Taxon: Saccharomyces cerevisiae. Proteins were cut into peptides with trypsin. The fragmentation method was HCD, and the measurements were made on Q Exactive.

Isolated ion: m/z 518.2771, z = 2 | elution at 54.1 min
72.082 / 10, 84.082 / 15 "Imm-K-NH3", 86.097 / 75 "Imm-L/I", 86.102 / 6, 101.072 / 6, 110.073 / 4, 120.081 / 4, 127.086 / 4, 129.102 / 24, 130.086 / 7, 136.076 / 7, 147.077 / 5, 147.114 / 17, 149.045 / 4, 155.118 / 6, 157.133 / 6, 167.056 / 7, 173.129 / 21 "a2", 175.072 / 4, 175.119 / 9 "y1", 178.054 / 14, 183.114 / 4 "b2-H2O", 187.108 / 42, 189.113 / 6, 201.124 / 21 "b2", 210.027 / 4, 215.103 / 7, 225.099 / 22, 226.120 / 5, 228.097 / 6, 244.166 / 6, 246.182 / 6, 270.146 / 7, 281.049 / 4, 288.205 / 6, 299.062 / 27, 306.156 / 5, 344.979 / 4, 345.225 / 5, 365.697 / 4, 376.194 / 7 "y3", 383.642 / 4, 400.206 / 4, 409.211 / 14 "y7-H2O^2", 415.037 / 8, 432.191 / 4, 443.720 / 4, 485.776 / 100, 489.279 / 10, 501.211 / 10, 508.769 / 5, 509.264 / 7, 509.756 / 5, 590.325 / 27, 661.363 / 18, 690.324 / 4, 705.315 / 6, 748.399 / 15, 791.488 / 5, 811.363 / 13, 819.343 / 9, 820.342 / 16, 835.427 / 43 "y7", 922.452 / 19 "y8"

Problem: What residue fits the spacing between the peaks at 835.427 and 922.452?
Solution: Here the gap is 87.025, a match for serine (S) with its residue mass of 87.032.

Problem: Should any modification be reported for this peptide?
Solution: Nope.

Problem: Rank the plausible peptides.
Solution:
  ISKTTENSR 90%

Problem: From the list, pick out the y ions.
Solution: y1, y3, y7 and y8.

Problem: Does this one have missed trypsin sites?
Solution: Number missed: 1, directly after K3.